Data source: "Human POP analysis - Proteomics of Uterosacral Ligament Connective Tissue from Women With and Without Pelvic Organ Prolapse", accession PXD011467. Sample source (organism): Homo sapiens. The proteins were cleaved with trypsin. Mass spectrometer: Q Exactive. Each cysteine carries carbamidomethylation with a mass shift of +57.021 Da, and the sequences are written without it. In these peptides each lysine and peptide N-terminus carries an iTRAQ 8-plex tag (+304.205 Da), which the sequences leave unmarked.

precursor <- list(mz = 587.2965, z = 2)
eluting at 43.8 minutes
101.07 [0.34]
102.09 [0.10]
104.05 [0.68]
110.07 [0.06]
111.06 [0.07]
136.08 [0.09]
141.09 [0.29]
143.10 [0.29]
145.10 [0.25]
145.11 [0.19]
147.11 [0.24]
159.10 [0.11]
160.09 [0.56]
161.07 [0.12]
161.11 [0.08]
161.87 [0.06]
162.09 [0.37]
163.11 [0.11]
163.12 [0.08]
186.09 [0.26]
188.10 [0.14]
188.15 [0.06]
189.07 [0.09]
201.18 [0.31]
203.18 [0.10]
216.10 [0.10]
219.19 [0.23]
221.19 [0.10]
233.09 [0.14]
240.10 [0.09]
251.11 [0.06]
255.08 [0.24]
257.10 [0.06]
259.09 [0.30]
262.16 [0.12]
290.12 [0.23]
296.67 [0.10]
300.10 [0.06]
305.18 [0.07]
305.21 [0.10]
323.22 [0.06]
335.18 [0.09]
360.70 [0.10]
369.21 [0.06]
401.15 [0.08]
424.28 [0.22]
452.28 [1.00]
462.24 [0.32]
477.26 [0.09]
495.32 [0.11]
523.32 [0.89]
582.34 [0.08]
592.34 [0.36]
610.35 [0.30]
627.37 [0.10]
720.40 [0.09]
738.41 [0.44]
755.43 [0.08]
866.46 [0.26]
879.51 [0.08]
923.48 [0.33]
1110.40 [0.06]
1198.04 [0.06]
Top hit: FASQQGMT
Conf.: confident
PTMs: only the fixed ones | Calculated mass: 1172.5803 Da | Precursor error: -1.5 ppm | Backbone bonds with an ion: 6 of 7 | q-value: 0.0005 | Protein's organism: Homo sapiens | Cleavage: one end was not made by the enzyme | Order not fixed by the main ion series: M7-T8
Fragment assignments:
101.07: imm(Q)
104.05: imm(M)
161.07: int. GM-CO
186.09: int. QG
188.10: int. SQ-CO
189.07: int. GM
216.10: int. SQ
233.09: y2-H2O
251.11: y2
290.12: y3-H2O
305.21: intact tag
424.28: a1
452.28: b1
495.32: a2
523.32: b2
592.34: b3-H2O
610.35: b3
720.40: b4-H2O
738.41: b4
866.46: b5
923.48: b6